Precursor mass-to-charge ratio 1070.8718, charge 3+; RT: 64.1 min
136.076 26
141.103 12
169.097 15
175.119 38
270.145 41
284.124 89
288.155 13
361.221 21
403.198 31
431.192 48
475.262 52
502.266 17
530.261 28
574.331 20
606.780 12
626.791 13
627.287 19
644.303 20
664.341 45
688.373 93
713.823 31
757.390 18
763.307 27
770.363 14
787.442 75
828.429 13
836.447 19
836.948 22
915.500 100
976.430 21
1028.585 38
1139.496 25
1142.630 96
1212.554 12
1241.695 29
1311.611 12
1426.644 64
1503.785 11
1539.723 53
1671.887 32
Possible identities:
  SSIYGRPGAC(+57.02)YVDIPADFVNLQVNVNSVR (almost certain)
Chemical formula: C141H220N40O44S | Monoisotopic mass: 3209.5928 Da | Error: +0.2 ppm | Intensity explained: 87% | Bonds covered: 17 of 28 | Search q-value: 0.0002
What each peak is:
915.500 y8
1142.630 y10
688.373 y6
284.124 internal PAD
787.442 y7
1426.644 b13
1539.723 b14
475.262 y4
431.192 internal PADF
664.341 b6
270.145 b3-18
175.119 y1
1028.585 y9
1671.887 y15
713.823 b13^2
1241.695 y11
530.261 internal PADFV
136.076 Y immonium
836.948 y15^2 M+1
361.221 y3
644.303 internal PADFVN
574.331 y5
836.447 y15^2
169.097 internal PA
770.363 b14^2
288.155 b3
1311.611 b12
606.780 b11^2
141.103 internal PA-28
1212.554 b11
1503.785 y13

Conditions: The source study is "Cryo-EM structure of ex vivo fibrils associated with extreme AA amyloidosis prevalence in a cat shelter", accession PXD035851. The sample comes from Felis catus. The sample: strain: domestic short hair; material: kidney; health: AA amyloidosis with renal failure; setting: animal shelter. The protease used was trypsin. Measured on Q Exactive (HCD).